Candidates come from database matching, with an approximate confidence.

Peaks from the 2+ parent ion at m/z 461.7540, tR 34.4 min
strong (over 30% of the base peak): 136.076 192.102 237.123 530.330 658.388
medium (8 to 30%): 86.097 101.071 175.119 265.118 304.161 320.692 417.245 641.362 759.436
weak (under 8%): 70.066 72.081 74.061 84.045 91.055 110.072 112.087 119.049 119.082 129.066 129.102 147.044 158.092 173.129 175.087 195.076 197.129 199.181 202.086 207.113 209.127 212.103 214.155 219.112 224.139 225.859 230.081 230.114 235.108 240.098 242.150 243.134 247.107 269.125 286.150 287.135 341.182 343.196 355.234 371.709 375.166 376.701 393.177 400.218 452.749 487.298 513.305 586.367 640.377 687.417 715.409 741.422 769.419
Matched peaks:
m/z 175.119: y1+ +R
m/z 304.161: y2+ +E
m/z 417.245: y3+ +I
m/z 530.330: y4+ +L
m/z 759.436: y7+ +AAS
m/z 235.108: b2+ +YA
m/z 393.177: b4+ +AS
m/z 158.092: y1-NH3+
m/z 286.150: y2-H2O+
m/z 287.135: y2-NH3+
m/z 400.218: y3-NH3+
m/z 513.305: y4-NH3+
m/z 741.422: y7-H2O+
m/z 371.709: y7-NH3++
m/z 375.166: b4-H2O+
m/z 207.113: a2+
m/z 452.749: precursor-H2O++
m/z 212.103: int. AAS-H2O
m/z 230.114: int. AAS
m/z 243.134: int. IE
m/z 343.196: int. AASL
m/z 84.045: immonium E-H2O
m/z 86.097: immonium L/I
m/z 112.087: immonium R-NH3
m/z 136.076: immonium Y
Interpretation: YAASLIER
How sure: confident
Modified residues: none
Molecular formula: C41H67N11O13
Monoisotopic mass: 921.4920 Da
Precursor error: +1.6 ppm
Matched intensity: 51%
Bond coverage: 6 of 7
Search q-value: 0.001
Precursor neutral mass: 921.493 Da

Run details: Protease used: trypsin. Precursors were fragmented using HCD; instrument: Q Exactive HF.